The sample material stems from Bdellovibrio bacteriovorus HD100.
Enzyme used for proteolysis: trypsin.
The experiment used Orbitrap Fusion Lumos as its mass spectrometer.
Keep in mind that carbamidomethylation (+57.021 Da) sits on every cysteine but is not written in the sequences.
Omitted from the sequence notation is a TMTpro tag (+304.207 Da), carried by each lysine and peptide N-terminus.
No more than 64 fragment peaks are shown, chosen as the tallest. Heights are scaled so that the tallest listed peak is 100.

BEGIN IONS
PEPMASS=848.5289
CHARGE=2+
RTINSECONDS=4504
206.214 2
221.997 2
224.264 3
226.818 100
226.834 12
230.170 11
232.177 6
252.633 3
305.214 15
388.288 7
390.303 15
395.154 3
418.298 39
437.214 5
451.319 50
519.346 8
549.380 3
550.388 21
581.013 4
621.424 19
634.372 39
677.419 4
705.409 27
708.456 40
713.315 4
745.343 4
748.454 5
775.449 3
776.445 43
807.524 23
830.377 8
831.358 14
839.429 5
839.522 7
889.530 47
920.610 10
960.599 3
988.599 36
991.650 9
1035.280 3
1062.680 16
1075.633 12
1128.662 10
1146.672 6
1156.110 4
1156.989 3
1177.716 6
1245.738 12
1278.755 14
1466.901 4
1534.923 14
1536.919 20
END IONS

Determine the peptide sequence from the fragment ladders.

The neutral mass of the precursor (m/z 848.5289, 2+) is 1695.043 Da.

y series, read from the C-terminus, beginning at water plus a proton (19.018):
y1 451.319: +432.301 = K(+304.21)
y2 550.388: +99.069 = V
y3 621.424: +71.036 = A
y4 708.456: +87.032 = S
y5 807.524: +99.068 = V
y6 920.610: +113.086 = L/I
y7 991.650: +71.040 = A
y8 1062.680: +71.030 = A
y9 1177.716: +115.036 = D
y10 1278.755: +101.039 = T
What is left from the last y ion to MH+: 417.30 = L/I with the terminal +304.21

Start at 1.007 (a proton) and follow the b series from the N-terminus:
b1 418.298: +417.291 = L/I with the terminal +304.21
b2 519.346: +101.048 = T
b3 634.372: +115.026 = D
b4 705.409: +71.037 = A
b5 776.445: +71.036 = A
b6 889.530: +113.085 = L/I
b7 988.599: +99.069 = V
b8 1075.633: +87.034 = S
b9 1146.672: +71.039 = A
b10 1245.738: +99.066 = V
Remaining mass between the last b ion and MH+ - H2O: 432.30 = K(+304.21)

We match the spectrum to ITDAALVSAVK, calculated mass 1695.043 Da. The steps do not tell L from I, so the letters chosen there are not shown by the ladders.

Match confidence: near certain
Fragment matches: 451.319 y1, 550.388 y2, 621.424 y3, 708.456 y4, 807.524 y5, 920.610 y6, 991.650 y7, 1062.680 y8, 1177.716 y9, 1278.755 y10, 418.298 b1, 519.346 b2, 634.372 b3, 705.409 b4, 776.445 b5, 889.530 b6, 988.599 b7, 1075.633 b8, 1146.672 b9, 1245.738 b10, 1128.662 b9-H2O, 390.303 a1, 677.419 a4, 748.454 a5, 960.599 a7, 839.522 p-H2O^2, 305.214 whole tag